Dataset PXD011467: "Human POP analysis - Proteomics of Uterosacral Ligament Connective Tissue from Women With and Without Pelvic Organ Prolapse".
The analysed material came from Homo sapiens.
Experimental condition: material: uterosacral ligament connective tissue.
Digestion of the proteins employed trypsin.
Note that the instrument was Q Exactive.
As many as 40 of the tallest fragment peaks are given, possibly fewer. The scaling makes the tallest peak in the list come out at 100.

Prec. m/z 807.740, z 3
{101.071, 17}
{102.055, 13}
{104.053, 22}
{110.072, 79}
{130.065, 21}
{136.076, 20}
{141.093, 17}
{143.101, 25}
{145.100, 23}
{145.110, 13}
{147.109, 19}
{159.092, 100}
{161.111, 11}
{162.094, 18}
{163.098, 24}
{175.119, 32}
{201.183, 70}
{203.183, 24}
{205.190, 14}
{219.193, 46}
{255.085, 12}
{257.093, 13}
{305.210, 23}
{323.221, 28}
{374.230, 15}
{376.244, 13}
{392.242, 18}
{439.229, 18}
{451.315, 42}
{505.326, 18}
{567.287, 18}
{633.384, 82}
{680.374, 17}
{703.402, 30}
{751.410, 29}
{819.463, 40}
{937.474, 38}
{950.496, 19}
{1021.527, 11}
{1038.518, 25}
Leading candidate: (itraq8)-SLQWMAGGTFTGEALQYTR (prob. 0.99)
Mods: an iTRAQ 8-plex tag on the N-terminus
Share of listed intensity explained: 50%
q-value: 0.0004
From protein: Collagen alpha-1(VI) chain (COL6A1, P12109)
Residues whose order the peaks leave open: G7-F10, G12-E13, Y17-T18
Fragment matches: 101.071 = imm(Q), 102.055 = imm(E), 104.053 = imm(M), 136.076 = imm(Y), 159.092 = imm(W), 175.119 = y(1), 305.210 = cleaved tag, 392.242 = b(1), 439.229 = y(3), 505.326 = b(2), 567.287 = y(4), 633.384 = b(3), 680.374 = y(5), 751.410 = y(6), 819.463 = b(4), 937.474 = y(8), 950.496 = b(5), 1021.527 = b(6), 1038.518 = y(9)